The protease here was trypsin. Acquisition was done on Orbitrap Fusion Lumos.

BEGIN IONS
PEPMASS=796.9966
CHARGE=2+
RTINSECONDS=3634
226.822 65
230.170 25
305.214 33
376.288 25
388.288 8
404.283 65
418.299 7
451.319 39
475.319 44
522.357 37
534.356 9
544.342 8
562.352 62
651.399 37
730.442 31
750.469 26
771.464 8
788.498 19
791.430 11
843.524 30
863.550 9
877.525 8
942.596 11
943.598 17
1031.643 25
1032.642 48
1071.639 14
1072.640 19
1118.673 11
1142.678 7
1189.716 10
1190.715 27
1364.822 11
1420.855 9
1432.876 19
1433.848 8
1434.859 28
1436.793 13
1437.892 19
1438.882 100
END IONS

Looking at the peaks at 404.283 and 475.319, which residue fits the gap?
With a residue mass of 71.037, alanine (A) matches the gap of 71.036.

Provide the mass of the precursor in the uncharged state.
Subtract 1.00728 from the m/z and multiply the result by 2: 1591.979 Da.

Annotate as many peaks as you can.
451.319 -> y1 +K[TMTpro], 522.357 -> y2 +A, 651.399 -> y3 +E, 750.469 -> y4 +V, 863.550 -> y5 +I, 1031.643 -> y7 +PA, 1118.673 -> y8 +S, 1189.716 -> y9 +A, 404.283 -> b1 +[TMTpro]-V, 475.319 -> b2 +A, 562.352 -> b3 +S, 730.442 -> b5 +PA, 843.524 -> b6 +I, 942.596 -> b7 +V, 1071.639 -> b8 +E, 1142.678 -> b9 +A, 544.342 -> b3-H2O, 376.288 -> a1, 534.356 -> a3, 305.214 -> whole tag

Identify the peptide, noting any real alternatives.
[TMTpro]-VASPAIVEAK[TMTpro], 90% / [TMTpro]-VLPQTEVAK[TMTpro], 5%
Different peptides fit this precursor.